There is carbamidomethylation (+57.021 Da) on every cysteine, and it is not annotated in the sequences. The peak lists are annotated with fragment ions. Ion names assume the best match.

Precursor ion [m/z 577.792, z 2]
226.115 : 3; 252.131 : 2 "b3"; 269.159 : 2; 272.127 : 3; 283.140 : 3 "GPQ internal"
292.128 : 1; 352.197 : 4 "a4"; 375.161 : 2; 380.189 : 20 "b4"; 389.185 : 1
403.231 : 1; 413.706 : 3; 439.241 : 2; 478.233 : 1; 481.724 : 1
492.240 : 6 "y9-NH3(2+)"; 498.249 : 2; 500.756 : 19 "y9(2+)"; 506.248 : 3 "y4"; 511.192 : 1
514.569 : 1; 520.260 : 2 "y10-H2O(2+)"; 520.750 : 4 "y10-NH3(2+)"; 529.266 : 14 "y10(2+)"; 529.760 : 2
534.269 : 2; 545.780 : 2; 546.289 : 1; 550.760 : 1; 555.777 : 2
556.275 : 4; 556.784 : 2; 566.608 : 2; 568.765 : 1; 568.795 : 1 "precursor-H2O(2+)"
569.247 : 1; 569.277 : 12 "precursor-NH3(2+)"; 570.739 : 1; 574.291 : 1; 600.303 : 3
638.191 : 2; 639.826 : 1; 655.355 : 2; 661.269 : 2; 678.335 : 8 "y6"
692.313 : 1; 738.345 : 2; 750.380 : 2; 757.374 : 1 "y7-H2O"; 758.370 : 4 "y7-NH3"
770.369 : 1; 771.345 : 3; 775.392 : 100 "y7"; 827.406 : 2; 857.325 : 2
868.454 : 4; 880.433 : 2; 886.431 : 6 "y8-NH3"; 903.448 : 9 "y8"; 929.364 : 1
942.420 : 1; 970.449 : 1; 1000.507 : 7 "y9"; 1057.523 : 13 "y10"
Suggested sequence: PGPQPTAETTR
Confidence: 0.99
PTMs: none
Cleavages seen: 6 of 10
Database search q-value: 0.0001
Taxon: Homo sapiens
Residues whose order the peaks leave open: T6-A7, E8-R11

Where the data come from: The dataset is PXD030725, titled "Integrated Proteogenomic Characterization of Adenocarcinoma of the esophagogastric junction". The sample was taken from Homo sapiens. Experimental condition: material: esophagogastric junction tissue. Proteolysis: trypsin. Instrument | autoflex.